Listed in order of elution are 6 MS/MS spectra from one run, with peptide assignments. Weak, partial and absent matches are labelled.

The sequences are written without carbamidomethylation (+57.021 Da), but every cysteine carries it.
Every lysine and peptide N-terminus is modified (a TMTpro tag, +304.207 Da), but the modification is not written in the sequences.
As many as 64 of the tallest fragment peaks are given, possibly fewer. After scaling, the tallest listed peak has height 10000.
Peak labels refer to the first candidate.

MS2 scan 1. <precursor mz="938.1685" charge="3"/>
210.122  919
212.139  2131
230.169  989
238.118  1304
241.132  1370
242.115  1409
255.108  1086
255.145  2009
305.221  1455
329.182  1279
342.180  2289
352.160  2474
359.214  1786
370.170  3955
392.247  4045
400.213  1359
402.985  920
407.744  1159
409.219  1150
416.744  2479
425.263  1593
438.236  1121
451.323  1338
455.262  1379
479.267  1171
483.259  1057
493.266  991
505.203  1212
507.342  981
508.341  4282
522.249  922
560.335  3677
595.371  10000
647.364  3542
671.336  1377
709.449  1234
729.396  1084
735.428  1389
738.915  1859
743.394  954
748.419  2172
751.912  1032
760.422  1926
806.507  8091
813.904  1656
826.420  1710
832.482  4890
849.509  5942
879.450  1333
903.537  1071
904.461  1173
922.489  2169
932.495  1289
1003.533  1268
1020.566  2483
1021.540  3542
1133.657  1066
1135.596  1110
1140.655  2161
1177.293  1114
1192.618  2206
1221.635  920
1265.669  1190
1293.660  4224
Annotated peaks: 595.371 y3, 849.509 y5, 832.482 y5-NH3, 508.341 y2, 1293.660 b11, 392.247 b1, 370.170 int(NGTP), 560.335 b3, 647.364 b4, 1021.540 b8, 1020.566 y7-NH3, 416.744 y5-NH3^2, 342.180 int(PR(cit)S), 1192.618 b10, 748.419 b5, 922.489 b7, 255.145 int(PR(cit)), 760.422 y12^2, 425.263 y5^2, 242.115 int(PGS), 735.428 y4-NH3, 451.323 y1, 932.495 parent-NH3^3, 329.182 int(SQL), 1003.533 b8-H2O, 1265.669 a11, 904.461 b7-H2O, 1135.596 b9, 1133.657 y8-NH3, 483.259 int(PGSQL), 751.912 y12-NH3^2
Best hit: SPASTSSVNGTPGSQLSTPR(cit)SGK (90%)
Elemental formula: C105[13C]14H200N30[15N]4O43
Matched intensity: 62%
Neutral mass: 2811.484 Da
Residues the ladder does not order: P2-A3, P12-T18, P19-R20

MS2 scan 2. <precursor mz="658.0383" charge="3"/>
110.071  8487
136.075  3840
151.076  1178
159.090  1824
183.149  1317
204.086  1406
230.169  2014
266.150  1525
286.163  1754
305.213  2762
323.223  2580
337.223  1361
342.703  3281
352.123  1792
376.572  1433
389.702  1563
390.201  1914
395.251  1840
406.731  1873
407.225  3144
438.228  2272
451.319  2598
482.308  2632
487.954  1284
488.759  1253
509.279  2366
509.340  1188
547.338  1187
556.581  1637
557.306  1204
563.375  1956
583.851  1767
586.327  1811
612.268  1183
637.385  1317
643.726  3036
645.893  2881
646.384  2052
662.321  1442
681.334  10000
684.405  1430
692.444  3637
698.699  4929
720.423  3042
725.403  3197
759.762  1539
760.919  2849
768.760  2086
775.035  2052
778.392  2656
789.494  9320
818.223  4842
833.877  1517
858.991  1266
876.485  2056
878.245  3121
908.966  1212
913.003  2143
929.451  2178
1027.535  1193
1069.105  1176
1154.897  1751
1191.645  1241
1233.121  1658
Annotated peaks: 681.334 b4, 789.494 y7, 110.071 imm. H, 692.444 y6, 645.893 y12^2, 305.213 cleaved tag, 778.392 b5, 482.308 y4, 395.251 y7^2, 266.150 int(PPA), 1027.535 b8-H2O
Best hit: SSSDPPAVHPPLPPLR via the M+1 peak (55%)
Neutral mass: 1971.093 Da (M+1 peak)

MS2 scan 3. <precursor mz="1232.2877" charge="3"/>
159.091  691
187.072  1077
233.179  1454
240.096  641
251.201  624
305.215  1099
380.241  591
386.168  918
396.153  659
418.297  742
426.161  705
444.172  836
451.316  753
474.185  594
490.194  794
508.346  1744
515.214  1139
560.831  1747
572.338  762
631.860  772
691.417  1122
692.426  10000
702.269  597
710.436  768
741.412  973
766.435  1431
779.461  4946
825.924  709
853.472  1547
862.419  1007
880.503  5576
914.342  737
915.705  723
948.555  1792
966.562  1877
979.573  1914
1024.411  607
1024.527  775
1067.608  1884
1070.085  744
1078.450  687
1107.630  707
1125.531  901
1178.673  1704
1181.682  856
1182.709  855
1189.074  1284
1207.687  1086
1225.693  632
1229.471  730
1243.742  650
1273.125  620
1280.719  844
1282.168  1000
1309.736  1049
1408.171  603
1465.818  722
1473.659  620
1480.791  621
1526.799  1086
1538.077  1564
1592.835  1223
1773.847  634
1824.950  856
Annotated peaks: 692.426 y4, 880.503 y6, 779.461 y5, 979.573 y7, 1067.608 b8, 966.562 b7, 948.555 b7-H2O, 508.346 y2, 1178.673 y9, 853.472 b6, 766.435 b5, 1592.835 b12-NH3, 691.417 b4-H2O, 305.215 cleaved tag, 187.072 int(EG), 862.419 y14-NH3^2, 444.172 int(QQ(deam)EG), 631.860 y10-NH3^2, 451.316 y1, 418.297 b1, 1107.630 y8, 1480.791 b11
Best hit: LGSFGSITRQQ(deam)EGEASSQDMTAQVTSPSGK via the M+1 peak (40%); alternatively LGSFGSITRQ(deam)QEGEASSQDMTAQVTSPSGK via the M+1 peak (35%); alternatively LGSFGSITRQQEGEASSQ(deam)DMTAQVTSPSGK via the M+1 peak (15%)
Neutral mass: 3693.841 Da (M+1 peak)

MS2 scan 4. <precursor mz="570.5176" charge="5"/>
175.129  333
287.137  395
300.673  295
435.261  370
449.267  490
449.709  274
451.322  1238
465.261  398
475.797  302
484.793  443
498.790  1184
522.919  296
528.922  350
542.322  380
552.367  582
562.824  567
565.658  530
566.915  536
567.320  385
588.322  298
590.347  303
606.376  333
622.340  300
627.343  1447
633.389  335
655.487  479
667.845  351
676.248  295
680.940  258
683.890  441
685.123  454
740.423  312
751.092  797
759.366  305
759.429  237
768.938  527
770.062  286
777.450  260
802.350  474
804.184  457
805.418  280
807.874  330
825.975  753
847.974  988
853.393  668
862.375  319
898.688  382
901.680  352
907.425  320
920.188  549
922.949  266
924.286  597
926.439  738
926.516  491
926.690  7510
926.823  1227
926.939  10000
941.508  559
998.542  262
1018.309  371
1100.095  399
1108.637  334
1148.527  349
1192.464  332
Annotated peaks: 627.343 b9^2, 451.322 y1, 498.790 b7^2, 552.367 y2, 562.824 b8^2, 566.915 parent-NH3^5, 768.938 b12^2, 926.516 y15^2, 449.267 b6^2, 683.890 b10^2, 606.376 y3-NH3, 740.423 b11^2
Best hit: EGHVGLVQELLGRGSSVDSATK via the M+1 peak (70%)
Neutral mass: 2847.552 Da (M+1 peak)

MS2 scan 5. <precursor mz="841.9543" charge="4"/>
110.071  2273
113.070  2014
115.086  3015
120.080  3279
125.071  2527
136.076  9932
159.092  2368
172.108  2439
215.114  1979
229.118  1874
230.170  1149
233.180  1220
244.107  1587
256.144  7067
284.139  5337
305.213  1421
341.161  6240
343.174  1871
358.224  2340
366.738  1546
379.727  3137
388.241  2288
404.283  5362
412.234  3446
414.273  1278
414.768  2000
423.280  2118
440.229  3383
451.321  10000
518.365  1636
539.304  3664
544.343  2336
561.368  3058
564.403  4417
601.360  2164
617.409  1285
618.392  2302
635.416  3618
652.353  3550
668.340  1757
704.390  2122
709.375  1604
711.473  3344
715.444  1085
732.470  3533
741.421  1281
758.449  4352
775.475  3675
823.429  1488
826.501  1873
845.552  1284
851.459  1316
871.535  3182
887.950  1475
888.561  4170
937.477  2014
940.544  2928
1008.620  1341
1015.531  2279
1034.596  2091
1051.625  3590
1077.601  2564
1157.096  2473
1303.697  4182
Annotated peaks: 451.321 y1, 136.076 imm. Y, 341.161 int(PWG), 404.283 b1, 564.403 y2, 1303.697 y8, 539.304 y6^2, 652.353 y8^2, 440.229 int(PWGV), 711.473 y3, 120.080 imm. F, 940.544 y5, 1077.601 y6, 1157.096 y17^2, 159.092 imm. W, 1015.531 y15^2, 110.071 imm. H, 937.477 y13^2, 826.501 y4, 343.174 int(WGV), 668.340 int(PWGVVE), 709.375 y9^2, 823.429 y11^2, 887.950 y12^2, 305.213 cleaved tag, 617.409 b3
Best hit: VRGRLYPWGVVEVENPEHNDFLK via the M+3 peak (70%); alternatively VRGRLYPWGVVEVEN(deam)PEHNDFLK via the M+2 peak (20%)
Deamidation and a 13C precursor both add about 1 Da.
Neutral mass: 3363.788 Da (M+3 peak)

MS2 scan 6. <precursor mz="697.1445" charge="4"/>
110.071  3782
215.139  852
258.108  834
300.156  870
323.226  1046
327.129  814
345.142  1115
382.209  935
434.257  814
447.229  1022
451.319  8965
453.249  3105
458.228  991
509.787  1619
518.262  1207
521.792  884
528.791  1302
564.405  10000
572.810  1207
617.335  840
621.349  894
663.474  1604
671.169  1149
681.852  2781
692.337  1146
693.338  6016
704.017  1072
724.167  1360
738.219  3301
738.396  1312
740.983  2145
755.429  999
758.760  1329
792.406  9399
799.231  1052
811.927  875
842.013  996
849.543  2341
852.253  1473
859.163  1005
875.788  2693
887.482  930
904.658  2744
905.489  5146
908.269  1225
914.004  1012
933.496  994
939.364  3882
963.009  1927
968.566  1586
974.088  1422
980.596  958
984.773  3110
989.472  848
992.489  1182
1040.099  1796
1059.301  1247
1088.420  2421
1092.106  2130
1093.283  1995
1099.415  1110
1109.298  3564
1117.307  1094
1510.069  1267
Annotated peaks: 564.405 y2, 792.406 b5, 451.319 y1, 693.338 b4, 905.489 b6, 849.543 y5, 663.474 y3, 345.142 int(SGAE), 887.482 b6-H2O, 300.156 int(ELG), 258.108 int(GAE), 434.257 b1
Best hit: ESGDVLLSGAEIFAELGEVIK via the M+1 peak (90%)
Elemental formula: C113[13C]14H208N24[15N]4O40
Matched intensity: 37%
Neutral mass: 2784.549 Da (M+1 peak)
Residues the ladder does not order: S2-D4, L7-L16, G17-E18

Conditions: The sample was obtained from Homo sapiens. Conditions of this sample: run type: fraction series; material: spinal cord tissue; extract: high-pH reversed-phase peptide fraction; fraction: 86. Proteolysis: trypsin. The instrument was Orbitrap Astral, and the fragmentation method was HCD.